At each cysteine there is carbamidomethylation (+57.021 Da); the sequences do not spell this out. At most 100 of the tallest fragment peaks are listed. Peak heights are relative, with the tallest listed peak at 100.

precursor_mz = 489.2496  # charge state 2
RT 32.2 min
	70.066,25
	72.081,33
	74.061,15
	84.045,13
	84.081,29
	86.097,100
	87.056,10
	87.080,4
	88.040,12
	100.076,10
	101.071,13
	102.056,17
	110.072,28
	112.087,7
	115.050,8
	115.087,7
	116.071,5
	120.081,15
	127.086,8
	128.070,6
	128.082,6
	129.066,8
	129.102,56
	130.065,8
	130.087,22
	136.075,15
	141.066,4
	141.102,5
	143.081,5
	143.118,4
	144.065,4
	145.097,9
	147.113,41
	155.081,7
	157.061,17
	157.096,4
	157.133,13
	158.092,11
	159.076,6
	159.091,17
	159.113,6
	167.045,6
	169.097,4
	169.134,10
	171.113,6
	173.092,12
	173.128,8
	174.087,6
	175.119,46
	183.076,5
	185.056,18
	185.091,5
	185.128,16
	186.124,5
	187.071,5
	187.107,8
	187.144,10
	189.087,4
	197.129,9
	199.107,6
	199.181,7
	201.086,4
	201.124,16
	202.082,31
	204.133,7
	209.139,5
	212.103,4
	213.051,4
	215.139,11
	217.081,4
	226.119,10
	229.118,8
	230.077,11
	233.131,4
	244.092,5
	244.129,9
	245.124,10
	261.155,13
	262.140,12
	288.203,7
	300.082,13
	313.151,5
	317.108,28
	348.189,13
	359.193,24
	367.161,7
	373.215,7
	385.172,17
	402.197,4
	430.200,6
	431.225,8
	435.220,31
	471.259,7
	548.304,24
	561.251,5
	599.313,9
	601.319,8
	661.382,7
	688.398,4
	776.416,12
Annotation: 147.113 y1 | 261.155 y2 | 348.189 y3 | 435.220 y4 | 548.304 y5 | 661.382 y6 | 776.416 y7 | 202.082 b2 | 317.108 b3 | 129.102 y1-H2O | 130.087 y1-NH3 | 244.129 y2-NH3 | 185.056 b2-NH3 | 300.082 b3-NH3 | 174.087 a2 | 402.197 int LSSN | 84.081 Imm-K-NH3 | 86.097 Imm-L/I | 87.056 Imm-N | 88.040 Imm-D
Match: SNDLLSSNK
Confidence: 99%
Alternatives: none close
Chemical formula: C39H68N12O17
Precursor mass error: +2.2 ppm
Share of listed intensity explained: 39%
Bond coverage: 7 of 8
Measured neutral mass: 976.485 Da
Order taken from the database: S1-N2

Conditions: Species listed for the study: Caenorhabditis elegans and Homo sapiens. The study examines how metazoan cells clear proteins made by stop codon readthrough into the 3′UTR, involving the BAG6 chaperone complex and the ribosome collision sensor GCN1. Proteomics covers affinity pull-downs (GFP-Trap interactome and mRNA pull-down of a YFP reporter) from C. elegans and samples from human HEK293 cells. Peptides were produced with trypsin as the protease. Run on Q Exactive HF, fragmented with HCD.